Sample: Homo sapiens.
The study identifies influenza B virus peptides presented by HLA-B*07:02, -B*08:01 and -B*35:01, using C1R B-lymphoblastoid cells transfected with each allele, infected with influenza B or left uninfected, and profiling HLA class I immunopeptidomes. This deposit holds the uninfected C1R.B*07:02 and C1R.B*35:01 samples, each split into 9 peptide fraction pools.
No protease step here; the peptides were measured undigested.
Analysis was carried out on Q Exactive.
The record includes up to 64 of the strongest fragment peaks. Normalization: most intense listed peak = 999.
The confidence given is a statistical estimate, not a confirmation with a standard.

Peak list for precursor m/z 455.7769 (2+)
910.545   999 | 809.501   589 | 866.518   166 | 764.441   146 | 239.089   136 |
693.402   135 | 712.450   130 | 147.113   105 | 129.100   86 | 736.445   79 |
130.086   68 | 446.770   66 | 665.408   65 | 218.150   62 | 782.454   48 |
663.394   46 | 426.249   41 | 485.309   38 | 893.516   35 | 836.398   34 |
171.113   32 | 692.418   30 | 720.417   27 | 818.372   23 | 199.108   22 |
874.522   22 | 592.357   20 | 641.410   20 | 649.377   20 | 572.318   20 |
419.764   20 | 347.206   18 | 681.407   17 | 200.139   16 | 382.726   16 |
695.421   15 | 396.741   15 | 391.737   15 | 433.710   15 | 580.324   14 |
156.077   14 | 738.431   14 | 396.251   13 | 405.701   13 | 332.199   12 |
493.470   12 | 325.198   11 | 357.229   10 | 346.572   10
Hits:
1. TPARPGLAK: near certain, 99%
Modified residues: none
Calculated mass: 909.5396 Da
Precursor error: -0.4 ppm
Backbone bonds with an ion: 7 of 8
Source protein: SH2B adapter protein 3 (SH2B3, Q9UQQ2)
Position in protein: 172-180
Taxon: Homo sapiens
Fragment annotation: 147.113 (y1), 218.150 (y2), 485.309 (y5), 641.410 (y6), 712.450 (y7), 809.501 (y8), 199.108 (b2), 426.249 (b4), 580.324 (b6), 693.402 (b7), 347.206 (b7^2+), 764.441 (b8), 382.726 (b8^2+), 130.086 (y1-NH3), 200.139 (y2-H2O), 695.421 (y7-NH3), 396.741 (y8-NH3^2+), 171.113 (a2), 665.408 (a7), 736.445 (a8), 446.770 (precursor-H2O^2+), 910.545 (precursor), 325.198 (int. PAR), 592.357 (int. PARPGL)